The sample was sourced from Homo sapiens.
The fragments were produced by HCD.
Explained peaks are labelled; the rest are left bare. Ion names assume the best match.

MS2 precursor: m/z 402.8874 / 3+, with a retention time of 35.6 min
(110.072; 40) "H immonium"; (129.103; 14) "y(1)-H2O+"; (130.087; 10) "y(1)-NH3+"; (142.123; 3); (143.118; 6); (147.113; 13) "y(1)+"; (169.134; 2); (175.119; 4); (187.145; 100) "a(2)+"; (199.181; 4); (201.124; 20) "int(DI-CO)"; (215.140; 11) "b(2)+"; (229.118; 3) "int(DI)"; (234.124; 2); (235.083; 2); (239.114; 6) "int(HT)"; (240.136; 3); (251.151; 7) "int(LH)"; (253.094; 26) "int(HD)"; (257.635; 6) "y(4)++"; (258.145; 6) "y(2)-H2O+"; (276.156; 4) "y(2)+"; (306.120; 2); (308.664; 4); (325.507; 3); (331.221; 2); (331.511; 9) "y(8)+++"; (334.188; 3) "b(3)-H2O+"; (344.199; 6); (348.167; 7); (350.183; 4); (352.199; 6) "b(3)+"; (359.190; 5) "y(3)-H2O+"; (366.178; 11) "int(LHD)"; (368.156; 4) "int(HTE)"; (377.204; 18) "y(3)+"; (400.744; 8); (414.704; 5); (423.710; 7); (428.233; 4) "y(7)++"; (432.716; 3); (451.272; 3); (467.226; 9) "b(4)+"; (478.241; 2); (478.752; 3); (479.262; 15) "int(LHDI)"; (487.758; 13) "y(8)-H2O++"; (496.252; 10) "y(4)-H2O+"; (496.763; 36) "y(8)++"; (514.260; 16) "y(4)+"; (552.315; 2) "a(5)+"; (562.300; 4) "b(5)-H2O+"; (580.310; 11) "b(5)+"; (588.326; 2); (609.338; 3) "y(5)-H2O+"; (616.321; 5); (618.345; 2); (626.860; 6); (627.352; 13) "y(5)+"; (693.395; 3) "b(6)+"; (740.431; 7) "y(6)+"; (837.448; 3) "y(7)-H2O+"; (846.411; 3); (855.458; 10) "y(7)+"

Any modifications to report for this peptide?
No, none to report.

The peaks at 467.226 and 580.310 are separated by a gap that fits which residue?
They sit 113.084 apart, and that matches leucine or isoleucine (L/I) (residue mass 113.084).

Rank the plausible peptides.
TLHDIIHTEK
Assignment confidence: 99%